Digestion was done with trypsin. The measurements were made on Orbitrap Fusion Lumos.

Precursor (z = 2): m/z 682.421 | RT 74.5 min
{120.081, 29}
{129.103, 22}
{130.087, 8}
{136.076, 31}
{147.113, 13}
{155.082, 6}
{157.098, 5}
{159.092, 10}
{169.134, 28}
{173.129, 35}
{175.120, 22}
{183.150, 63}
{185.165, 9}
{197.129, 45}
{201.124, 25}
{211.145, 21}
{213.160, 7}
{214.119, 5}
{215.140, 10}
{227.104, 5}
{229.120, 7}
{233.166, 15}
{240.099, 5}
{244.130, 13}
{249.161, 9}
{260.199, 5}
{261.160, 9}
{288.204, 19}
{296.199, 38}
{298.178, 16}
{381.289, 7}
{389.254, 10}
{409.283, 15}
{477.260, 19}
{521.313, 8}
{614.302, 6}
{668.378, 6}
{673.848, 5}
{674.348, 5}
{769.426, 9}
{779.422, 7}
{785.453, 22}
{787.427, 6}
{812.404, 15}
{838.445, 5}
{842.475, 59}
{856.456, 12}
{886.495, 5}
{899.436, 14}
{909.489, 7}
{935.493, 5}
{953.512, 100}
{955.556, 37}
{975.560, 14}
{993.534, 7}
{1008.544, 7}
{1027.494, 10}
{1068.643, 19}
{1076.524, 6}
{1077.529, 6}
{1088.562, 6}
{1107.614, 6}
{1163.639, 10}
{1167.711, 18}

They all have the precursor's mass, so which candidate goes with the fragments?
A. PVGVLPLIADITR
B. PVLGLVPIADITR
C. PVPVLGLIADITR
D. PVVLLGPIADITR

Candidate D: PVVLLGPIADITR. Per candidate, the matched b and y ions number 4 for A, 5 for B, 4 for C and 10 for D.

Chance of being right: 99%
What each peak is:
175.120: y1
389.254: y3
785.453: y7
842.475: y8
955.556: y9
1068.643: y10
1167.711: y11
197.129: b2
296.199: b3
409.283: b4
169.134: a2
381.289: a4